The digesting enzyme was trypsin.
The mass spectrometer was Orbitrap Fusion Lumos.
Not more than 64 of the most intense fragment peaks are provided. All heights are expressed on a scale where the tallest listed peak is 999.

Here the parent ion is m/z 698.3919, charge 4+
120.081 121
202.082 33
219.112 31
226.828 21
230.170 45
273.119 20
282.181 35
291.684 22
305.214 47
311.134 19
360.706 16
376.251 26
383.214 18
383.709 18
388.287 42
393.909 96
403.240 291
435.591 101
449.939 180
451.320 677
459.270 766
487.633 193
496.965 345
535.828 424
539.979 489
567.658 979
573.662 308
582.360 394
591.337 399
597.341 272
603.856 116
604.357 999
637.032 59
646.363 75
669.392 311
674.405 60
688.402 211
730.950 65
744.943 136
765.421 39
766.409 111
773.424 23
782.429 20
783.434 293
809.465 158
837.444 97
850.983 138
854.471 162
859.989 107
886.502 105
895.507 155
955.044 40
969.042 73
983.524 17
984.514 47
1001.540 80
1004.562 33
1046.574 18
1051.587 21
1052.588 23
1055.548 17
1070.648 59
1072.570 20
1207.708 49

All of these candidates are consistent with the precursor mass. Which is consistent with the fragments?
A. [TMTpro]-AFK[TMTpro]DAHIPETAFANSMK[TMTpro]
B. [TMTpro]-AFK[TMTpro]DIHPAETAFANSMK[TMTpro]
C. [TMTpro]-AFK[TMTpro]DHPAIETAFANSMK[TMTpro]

Option C: [TMTpro]-AFK[TMTpro]DHPAIETAFANSMK[TMTpro]. Matches (b and y ions) = 22 for A, 22 for B and 28 for C.

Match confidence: 99%
Peak identities: {"451.320": "y1", "582.360": "y2", "291.684": "y2 2+", "669.392": "y3", "783.434": "y4", "854.471": "y5", "1001.540": "y6", "1072.570": "y7", "376.251": "b1", "1070.648": "b4", "535.828": "b4 2+", "1207.708": "b5", "604.357": "b5 2+", "403.240": "b5 3+", "435.591": "b6 3+", "688.402": "b7 2+", "459.270": "b7 3+", "744.943": "b8 2+", "496.965": "b8 3+", "809.465": "b9 2+", "539.979": "b9 3+", "859.989": "b10 2+", "573.662": "b10 3+", "895.507": "b11 2+", "597.341": "b11 3+", "969.042": "b12 2+", "646.363": "b12 3+", "1004.562": "b13 2+", "765.421": "y4-H2O", "766.409": "y4-NH3", "383.214": "y4-H2O 2+", "383.709": "y4-NH3 2+", "837.444": "y5-NH3", "983.524": "y6-H2O", "984.514": "y6-NH3", "1055.548": "y7-NH3", "850.983": "b10-H2O 2+", "886.502": "b11-H2O 2+", "202.082": "int. NS", "219.112": "int. AF", "273.119": "int. ANS", "282.181": "int. PAI", "120.081": "imm(F)", "305.214": "intact tag"}